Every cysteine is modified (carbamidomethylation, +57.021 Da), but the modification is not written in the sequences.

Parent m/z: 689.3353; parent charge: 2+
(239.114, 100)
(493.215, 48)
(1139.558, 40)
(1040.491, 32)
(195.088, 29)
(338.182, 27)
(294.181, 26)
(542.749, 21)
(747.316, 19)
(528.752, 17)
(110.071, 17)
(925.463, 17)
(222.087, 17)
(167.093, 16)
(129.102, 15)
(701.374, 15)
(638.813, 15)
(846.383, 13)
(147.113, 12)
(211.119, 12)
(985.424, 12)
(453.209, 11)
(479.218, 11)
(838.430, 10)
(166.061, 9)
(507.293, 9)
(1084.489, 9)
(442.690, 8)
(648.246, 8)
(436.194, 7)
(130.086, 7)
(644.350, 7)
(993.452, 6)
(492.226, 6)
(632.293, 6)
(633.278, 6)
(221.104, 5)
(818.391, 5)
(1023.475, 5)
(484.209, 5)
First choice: THVDSHGHNVFK (99%)
Modified residues: none
Molecular formula: C60H88N20O18
Monoisotopic mass: 1376.6585 Da
Error: -1.8 ppm
Intensity explained: 79%
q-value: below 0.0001
Taxon: Mus musculus
Neutral mass: 1376.656 Da
Residues whose order the peaks leave open: none
Ions assigned: 110.071 is immonium H, 129.102 is y1-H2O, 130.086 is y1-NH3, 147.113 is y1, 167.093 is internal HG-CO, 195.088 is internal HG, 211.119 is a2, 221.104 is b2-H2O, 239.114 is b2, 294.181 is y2, 338.182 is b3, 436.194 is b8++, 453.209 is b4, 484.209 is b9-H2O++, 493.215 is b9++, 507.293 is y4, 542.749 is b10++, 638.813 is y11++, 644.350 is y5, 701.374 is y6, 838.430 is y7, 925.463 is y8, 985.424 is b9, 1040.491 is y9, 1084.489 is b10, 1139.558 is y10

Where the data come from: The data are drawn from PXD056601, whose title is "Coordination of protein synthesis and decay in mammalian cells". The sample was prepared from Mus musculus. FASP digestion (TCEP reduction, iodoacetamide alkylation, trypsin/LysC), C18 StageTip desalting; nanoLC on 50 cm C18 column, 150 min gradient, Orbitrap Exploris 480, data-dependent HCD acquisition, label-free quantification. The proteins had been digested by trypsin. These are HCD spectra acquired on Orbitrap Exploris 480.